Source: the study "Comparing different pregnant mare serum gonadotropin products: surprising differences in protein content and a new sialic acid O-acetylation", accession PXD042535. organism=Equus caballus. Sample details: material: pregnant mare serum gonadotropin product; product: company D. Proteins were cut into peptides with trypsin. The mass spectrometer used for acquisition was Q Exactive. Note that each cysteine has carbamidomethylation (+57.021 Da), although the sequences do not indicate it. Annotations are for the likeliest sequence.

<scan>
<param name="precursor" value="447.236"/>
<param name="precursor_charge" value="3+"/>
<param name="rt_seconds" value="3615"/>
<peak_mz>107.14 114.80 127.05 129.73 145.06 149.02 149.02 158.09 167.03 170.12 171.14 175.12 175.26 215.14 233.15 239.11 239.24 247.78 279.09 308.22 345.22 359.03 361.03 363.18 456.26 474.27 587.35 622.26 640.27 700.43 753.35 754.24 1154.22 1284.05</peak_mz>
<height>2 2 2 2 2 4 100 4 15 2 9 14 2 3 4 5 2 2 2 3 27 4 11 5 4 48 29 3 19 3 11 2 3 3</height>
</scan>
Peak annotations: 175.12 y1 +R, 345.22 y3 +GL, 474.27 y4 +E, 587.35 y5 +L, 700.43 y6 +I, 640.27 b6, 753.35 b7 +I, 158.09 y1-NH3, 456.26 y4-H2O, 622.26 b6-H2O, 145.06 a2, 239.11 int(TH)
Putative peptide: GDTHTQILEGLR
Chance of being right: 90%
Calculated mass: 1338.6892 Da | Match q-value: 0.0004 | From protein: Serpin family A member 1 (SERPINA1, A0A5F5PRE7) | Protein positions: 97-108 | Observed mass: 1338.686 Da